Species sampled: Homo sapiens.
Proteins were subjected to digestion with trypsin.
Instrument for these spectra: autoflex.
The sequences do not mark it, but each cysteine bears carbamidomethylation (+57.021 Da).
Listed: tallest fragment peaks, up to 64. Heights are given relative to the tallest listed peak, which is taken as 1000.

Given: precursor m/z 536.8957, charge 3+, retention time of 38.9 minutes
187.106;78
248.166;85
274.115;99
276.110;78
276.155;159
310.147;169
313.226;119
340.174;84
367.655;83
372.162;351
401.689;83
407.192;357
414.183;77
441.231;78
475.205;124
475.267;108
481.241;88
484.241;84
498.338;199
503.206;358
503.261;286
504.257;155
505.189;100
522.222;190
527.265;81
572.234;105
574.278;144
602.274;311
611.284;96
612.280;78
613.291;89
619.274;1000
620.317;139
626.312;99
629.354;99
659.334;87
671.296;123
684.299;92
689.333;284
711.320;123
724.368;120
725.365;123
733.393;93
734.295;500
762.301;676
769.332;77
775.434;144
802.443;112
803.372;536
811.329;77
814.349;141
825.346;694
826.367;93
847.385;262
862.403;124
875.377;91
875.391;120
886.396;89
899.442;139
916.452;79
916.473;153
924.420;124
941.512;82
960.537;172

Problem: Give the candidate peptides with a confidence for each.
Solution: {"AYHMVCLDPDMEK": 0.99}

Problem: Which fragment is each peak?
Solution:
| m/z | ion |
|---|---|
| 619.274 | y5+ |
| 762.301 | b6+ |
| 734.295 | y6+ |
| 503.206 | b4+ |
| 407.192 | y3+ |
| 372.162 | b3+ |
| 602.274 | b5+ |
| 847.385 | y7+ |
| 522.222 | y4+ |
| 276.155 | y2+ |
| 574.278 | a5+ |
| 875.391 | b7+ |
| 505.189 | y4-NH3+ |
| 367.655 | y6++ |
| 769.332 | y12++ |

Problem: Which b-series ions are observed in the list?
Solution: b3, b4, b5, b6 and b7.

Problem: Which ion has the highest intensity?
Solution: m/z 619.274 represents y5+, namely the last 5 residues (PDMEK), charge 1+.

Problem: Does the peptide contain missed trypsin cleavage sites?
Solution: Zero.